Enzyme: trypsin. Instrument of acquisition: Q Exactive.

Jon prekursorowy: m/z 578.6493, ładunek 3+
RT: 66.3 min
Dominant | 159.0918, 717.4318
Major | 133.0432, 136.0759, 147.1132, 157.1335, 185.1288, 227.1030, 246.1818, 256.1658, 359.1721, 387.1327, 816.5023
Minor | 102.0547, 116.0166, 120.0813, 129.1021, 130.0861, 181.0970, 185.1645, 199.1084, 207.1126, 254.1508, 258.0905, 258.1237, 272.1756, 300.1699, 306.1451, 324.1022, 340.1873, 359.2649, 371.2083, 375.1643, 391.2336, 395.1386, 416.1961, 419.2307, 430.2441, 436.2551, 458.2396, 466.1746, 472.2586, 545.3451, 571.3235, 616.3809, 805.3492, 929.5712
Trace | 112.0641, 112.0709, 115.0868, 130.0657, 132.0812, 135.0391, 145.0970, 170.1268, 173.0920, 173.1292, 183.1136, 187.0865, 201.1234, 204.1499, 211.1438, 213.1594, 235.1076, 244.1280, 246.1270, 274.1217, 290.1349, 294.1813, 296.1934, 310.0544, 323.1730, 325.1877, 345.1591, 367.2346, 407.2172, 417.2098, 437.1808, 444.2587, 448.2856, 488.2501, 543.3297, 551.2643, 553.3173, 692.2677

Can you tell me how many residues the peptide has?
15 residues.

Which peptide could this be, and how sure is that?
1. IAAYC[Carbamidomethyl]PELVTAWIVK 99%

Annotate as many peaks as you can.
102.05 -> imm E; 129.10 -> y1-H2O; 130.09 -> y1-NH3; 133.04 -> imm C(cam); 136.08 -> imm Y; 145.10 -> int TA-CO; 147.11 -> y1; 157.13 -> a2; 159.09 -> imm W; 173.09 -> int TA; 173.13 -> int VT-CO; 183.11 -> int VT-H2O; 185.13 -> b2; 185.16 -> int LV-CO; 199.11 -> int PE-CO; 201.12 -> int VT; 207.11 -> int AY-CO; 213.16 -> int LV; 227.10 -> int PE; 235.11 -> int AY; 246.18 -> y2; 256.17 -> b3; 258.09 -> int C[Carbamidomethyl]P; 258.12 -> int AW; 272.18 -> int WI-CO; 300.17 -> int WI; 306.15 -> int AAY; 324.10 -> int YC[Carbamidomethyl]; 340.19 -> int PEL; 359.17 -> int TAW; 359.26 -> y3; 371.21 -> int AWI; 387.13 -> int C[Carbamidomethyl]PE; 391.23 -> a4; 395.14 -> int AYC[Carbamidomethyl]; 419.23 -> b4; 458.24 -> int VTAW; 466.17 -> int AAYC[Carbamidomethyl]; 472.26 -> int TAWI; 545.35 -> y4; 616.38 -> y5; 717.43 -> y6; 805.35 -> b7; 816.50 -> y7; 929.57 -> y8

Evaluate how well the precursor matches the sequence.
Against the calculated m/z of 578.6480, the error is +2.2 ppm.

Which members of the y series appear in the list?
y1, y2, y3, y4, y5, y6, y7 and y8.

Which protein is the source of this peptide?
Lipoprotein (TPE_0459, S5ZSA3, Treponema pedis), residues 191 to 205.